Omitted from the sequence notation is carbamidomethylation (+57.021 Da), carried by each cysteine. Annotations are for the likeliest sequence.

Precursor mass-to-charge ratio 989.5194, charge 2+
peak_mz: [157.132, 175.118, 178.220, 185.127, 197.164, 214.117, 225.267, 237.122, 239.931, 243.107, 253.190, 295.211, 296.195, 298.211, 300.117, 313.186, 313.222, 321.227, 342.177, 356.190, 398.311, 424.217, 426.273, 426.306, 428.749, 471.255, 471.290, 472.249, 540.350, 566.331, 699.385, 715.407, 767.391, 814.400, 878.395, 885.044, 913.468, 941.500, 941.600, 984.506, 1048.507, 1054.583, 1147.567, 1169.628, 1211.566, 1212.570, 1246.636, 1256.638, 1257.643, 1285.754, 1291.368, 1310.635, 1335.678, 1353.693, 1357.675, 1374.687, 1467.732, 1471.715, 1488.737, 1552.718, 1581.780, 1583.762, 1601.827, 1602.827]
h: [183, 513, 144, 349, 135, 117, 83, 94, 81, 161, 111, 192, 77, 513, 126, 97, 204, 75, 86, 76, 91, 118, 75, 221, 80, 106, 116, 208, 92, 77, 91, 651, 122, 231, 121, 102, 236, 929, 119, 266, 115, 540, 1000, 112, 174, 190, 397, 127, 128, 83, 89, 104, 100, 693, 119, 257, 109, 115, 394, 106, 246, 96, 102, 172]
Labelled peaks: 175.118 -> y(1), 878.395 -> y(7), 1048.507 -> y(9), 1211.566 -> y(10), 1310.635 -> y(11), 313.222 -> b(3), 426.306 -> b(4), 540.350 -> b(5), 472.249 -> y(4)-CH4SO, 814.400 -> y(7)-CH4SO, 913.468 -> y(8)-CH4SO, 984.506 -> y(9)-CH4SO, 1147.567 -> y(10)-CH4SO, 1246.636 -> y(11)-CH4SO, 1374.687 -> y(12)-CH4SO, 1488.737 -> y(13)-CH4SO, 1601.827 -> y(14)-CH4SO, 295.211 -> b(3)-H2O, 296.195 -> b(3)-NH3, 398.311 -> a(4), 1212.570 -> y(10) M+1, 1602.827 -> y(14)-CH4SO M+1
Peptide call: KALLNQVYAVNVEM(+15.99)VDR, probability 0.90
PTMs: oxidation on M14
Monoisotopic mass: 1977.0353 Da
Precursor error: -5.6 ppm
Explained intensity: 41%
Cleavages seen: 8 of 16
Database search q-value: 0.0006
Organism: Flavobacterium johnsoniae
Neutral mass: 1977.024 Da
Residues the ladder does not order: K1-L3, A9-V10, N11-D16
Probably mixed in: ALIVNNPSDLPEPSKLDR, charge 2, m/z 989.53; its peaks: 185.127 -> b(2), 298.211 -> b(3), 715.407 -> y(6), 941.500 -> y(8), 1054.583 -> y(9), 1256.638 -> y(11), 1353.693 -> y(12), 1467.732 -> y(13), 1581.780 -> y(14)

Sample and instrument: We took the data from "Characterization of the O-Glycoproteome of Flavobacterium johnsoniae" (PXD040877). The sample derives from Flavobacterium johnsoniae UW101. Recorded for this sample: strain: UW101; material: soluble fraction; extract: SDS-PAGE gel bands, trypsin digest. The protease here was trypsin. Mass spectrometer used: Orbitrap Fusion Lumos.